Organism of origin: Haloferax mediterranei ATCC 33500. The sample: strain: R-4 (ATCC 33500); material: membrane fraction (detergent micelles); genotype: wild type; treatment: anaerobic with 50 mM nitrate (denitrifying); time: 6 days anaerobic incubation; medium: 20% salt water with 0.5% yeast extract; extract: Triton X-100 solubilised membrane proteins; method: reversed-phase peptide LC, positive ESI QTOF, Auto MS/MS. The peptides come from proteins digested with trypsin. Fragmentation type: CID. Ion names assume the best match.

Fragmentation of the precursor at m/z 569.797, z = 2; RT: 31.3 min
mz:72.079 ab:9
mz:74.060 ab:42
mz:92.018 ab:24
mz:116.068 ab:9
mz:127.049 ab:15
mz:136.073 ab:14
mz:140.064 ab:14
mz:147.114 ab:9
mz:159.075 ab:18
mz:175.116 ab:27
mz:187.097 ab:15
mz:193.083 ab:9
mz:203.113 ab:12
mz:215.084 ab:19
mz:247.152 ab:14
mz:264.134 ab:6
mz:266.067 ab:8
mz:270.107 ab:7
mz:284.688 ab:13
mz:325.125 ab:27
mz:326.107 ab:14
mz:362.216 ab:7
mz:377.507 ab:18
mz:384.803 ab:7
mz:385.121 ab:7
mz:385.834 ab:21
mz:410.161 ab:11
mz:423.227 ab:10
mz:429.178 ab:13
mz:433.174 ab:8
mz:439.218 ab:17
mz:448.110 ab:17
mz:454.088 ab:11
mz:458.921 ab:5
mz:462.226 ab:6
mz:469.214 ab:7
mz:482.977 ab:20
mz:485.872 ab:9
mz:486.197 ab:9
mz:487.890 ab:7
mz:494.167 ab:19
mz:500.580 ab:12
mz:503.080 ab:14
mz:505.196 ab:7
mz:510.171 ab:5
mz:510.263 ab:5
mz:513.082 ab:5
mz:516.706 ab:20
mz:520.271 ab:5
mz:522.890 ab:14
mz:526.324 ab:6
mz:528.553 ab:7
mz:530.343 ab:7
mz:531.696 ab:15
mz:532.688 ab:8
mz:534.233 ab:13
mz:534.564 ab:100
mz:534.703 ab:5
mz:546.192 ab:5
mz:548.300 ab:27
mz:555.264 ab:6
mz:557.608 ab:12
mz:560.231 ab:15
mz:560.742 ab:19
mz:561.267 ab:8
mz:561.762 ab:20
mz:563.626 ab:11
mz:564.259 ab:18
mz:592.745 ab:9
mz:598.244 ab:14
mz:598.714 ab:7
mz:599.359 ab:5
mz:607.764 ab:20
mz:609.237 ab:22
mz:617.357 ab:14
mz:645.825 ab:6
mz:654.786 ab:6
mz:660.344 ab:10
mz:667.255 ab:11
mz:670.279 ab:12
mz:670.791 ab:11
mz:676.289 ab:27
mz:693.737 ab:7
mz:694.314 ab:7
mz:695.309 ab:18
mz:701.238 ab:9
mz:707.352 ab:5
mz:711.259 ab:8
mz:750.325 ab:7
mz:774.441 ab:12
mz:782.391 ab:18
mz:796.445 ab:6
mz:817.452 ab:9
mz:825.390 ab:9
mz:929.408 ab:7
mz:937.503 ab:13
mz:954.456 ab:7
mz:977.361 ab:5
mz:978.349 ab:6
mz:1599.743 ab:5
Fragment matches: 175.12 y1+; 530.34 y4+; 817.45 y7+; 159.08 b2+; 599.36 y5-H2O+; 510.26 y9-H2O++; 433.17 b4-H2O+; 74.06 a1+; 136.07 Imm-Y
Candidate: TGYEASK[+43.0058]LAR - 40%
Precursor neutral mass: 1137.579 Da